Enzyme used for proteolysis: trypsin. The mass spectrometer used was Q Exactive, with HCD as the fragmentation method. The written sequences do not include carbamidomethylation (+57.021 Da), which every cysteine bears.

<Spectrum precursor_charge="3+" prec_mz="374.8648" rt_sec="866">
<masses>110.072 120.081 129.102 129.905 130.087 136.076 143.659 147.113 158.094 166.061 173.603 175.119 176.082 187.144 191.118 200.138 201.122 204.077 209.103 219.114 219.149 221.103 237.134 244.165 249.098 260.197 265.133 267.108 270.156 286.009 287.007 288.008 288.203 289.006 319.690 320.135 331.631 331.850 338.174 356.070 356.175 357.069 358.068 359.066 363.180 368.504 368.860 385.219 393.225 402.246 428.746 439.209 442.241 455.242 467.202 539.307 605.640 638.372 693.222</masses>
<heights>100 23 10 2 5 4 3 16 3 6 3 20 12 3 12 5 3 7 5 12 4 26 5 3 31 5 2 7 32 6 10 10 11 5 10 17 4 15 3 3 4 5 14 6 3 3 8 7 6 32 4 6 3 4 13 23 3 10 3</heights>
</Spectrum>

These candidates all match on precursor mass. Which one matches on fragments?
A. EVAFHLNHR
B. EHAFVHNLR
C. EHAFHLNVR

EHAFVHNLR, listed as B.

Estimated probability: 0.99
Ions assigned:
y1	175.119
y2	288.203
y3	402.246
y4	539.307
y4(2+)	270.156
y5	638.372
y5(2+)	319.690
y6(2+)	393.225
y7(2+)	428.746
y8(3+)	331.850
b2	267.108
y1-17	158.094
y3-17	385.219
b2-18	249.098
b3-18	320.135
b4-18	467.202
precursor-18(3+)	368.860
AF-28 internal	191.118
HA internal	209.103
AF internal	219.114
VH internal	237.134
HAF internal	356.175
HAFV internal	455.242
Imm-H	110.072
Imm-F	120.081